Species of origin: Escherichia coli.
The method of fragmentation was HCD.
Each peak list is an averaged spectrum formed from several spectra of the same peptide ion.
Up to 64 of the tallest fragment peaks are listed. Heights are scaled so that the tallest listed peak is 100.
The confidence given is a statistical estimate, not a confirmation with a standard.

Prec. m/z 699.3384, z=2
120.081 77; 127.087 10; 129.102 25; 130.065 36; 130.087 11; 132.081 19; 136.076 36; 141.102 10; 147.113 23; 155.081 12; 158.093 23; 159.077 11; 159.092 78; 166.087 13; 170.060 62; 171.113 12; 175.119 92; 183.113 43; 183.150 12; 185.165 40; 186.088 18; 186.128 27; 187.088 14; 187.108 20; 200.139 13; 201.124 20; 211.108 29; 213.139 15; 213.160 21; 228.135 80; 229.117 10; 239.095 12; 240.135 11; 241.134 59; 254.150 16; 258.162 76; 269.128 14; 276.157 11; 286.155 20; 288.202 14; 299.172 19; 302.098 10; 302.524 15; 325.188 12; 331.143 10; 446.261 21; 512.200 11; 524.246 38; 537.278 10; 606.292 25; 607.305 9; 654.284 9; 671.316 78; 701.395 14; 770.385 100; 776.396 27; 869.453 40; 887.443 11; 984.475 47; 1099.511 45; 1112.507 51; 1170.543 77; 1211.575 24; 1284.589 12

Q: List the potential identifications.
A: LNADDVVFSFDR (prob. 99%)

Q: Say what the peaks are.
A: Imm-F 120.08; y(1)-17 158.09; y(1) 175.12; internal NA 186.09; a(2) 200.14; b(2)-17 211.11; b(2) 228.14; b(3) 299.17; internal ADD 302.10; b(5)-17 512.20; y(4) 524.25; y(5)-17 654.28; y(5) 671.32; y(6) 770.39; y(7) 869.45; y(8) 984.48; y(9) 1099.51; y(10) 1170.54; y(11) 1284.59

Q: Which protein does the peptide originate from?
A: Dipeptide-binding protein (dppA, P23847), residues 113 to 124.